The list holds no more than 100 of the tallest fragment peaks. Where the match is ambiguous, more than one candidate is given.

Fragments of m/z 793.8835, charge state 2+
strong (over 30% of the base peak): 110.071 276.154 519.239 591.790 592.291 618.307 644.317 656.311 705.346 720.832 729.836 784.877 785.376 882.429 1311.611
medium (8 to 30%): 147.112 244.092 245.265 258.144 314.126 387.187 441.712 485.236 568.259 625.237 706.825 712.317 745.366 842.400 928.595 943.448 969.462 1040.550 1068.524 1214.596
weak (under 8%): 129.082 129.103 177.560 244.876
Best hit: MRNELTHSVNEEK
Confidence in the match: 98%
Calculated monoisotopic mass: 1585.7519 Da
Error: +0.4 ppm
Backbone bonds with an ion: 8 of 12
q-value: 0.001
Residues whose order the peaks leave open: M1-L5
Fragment matches:
ion	m/z
b12^2+	720.832
precursor-17^2+	785.376
b11^2+	656.311
y4	519.239
precursor-18^2+	784.877
b10^2+ isotope	592.291
b11	1311.611
b5	644.317
imm H	110.071
b7	882.429
b10^2+	591.790
y5	618.307
y2	276.154
y6	705.346
b6	745.366
b8^2+	485.236
b9	1068.524
b12-17^2+	712.317
y8	943.448
b8	969.462
y2-18	258.144
y7	842.400
y3-18	387.187
b7^2+	441.712
internal NE	244.092
y1	147.112
y1-18	129.103

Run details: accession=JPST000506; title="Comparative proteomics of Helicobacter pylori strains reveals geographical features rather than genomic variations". Sample conditions: organism: Helicobacter pylori. Cleaved with trypsin.